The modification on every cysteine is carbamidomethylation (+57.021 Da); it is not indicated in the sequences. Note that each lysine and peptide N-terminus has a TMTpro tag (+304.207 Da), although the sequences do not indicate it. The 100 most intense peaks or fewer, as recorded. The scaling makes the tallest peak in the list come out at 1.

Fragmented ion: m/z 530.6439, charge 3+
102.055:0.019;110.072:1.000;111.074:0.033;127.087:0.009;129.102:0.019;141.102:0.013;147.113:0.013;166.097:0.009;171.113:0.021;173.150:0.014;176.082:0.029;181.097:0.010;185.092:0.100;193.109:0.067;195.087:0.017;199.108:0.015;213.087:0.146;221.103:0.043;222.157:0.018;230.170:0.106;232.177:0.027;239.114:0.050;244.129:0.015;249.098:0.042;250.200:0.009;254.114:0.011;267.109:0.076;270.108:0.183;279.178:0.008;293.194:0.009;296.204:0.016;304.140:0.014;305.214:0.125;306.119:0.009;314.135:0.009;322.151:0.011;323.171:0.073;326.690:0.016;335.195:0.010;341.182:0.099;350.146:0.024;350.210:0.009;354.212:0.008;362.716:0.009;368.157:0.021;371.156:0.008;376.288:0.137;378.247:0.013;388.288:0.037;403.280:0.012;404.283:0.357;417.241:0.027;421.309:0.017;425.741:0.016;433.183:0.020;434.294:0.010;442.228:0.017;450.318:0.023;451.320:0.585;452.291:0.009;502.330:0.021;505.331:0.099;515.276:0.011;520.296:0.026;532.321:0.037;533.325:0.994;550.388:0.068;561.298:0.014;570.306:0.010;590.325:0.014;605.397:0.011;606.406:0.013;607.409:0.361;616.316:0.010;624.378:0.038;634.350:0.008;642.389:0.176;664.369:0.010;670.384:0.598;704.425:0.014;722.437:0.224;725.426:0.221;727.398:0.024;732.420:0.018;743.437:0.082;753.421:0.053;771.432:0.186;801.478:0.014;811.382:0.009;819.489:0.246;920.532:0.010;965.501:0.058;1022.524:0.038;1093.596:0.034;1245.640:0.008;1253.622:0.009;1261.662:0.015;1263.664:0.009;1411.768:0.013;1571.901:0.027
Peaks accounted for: [(451.320, "y1 +K"), (550.388, "y2 +V"), (607.409, "y3 +G"), (722.437, "y4 +D"), (819.489, "y5 +P"), (920.532, "y6 +T"), (404.283, "b1 +V"), (533.325, "b2 +E"), (670.384, "b3 +H"), (771.432, "b4 +T"), (570.306, "b8²⁺"), (434.294, "y1-NH3"), (704.425, "y4-H2O"), (801.478, "y5-H2O"), (520.296, "y7-H2O²⁺"), (326.690, "b3-H2O²⁺"), (753.421, "b4-H2O"), (425.741, "b5-H2O²⁺"), (965.501, "b6-H2O"), (1022.524, "b7-H2O"), (561.298, "b8-H2O²⁺"), (376.288, "a1"), (505.331, "a2"), (642.389, "a3"), (743.437, "a4"), (171.113, "int(TP-CO)"), (181.097, "int(TP-H2O)"), (185.092, "int(PD-CO)"), (199.108, "int(TP)"), (213.087, "int(PD)"), (221.103, "int(HT-H2O)"), (239.114, "int(HT)"), (249.098, "int(EH-H2O)"), (267.109, "int(EH)"), (270.108, "int(PDG)"), (314.135, "int(TPD)"), (350.146, "int(EHT-H2O)"), (368.157, "int(EHT)"), (371.156, "int(TPDG)"), (102.055, "Imm-E"), (110.072, "Imm-H"), (305.214, "whole tag"), (111.074, "Imm-H isotope")]
Best candidate: VEHTPDGVK
ID confidence: near certain
Modifications: only the fixed ones; Calculated monoisotopic mass: 1588.9070 Da; Organism: Homo sapiens; Precursor neutral mass: 1588.910 Da

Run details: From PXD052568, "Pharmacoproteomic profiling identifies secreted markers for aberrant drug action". Taxonomy: Homo sapiens. The sample: strain: HepaRG. Cleaved with trypsin.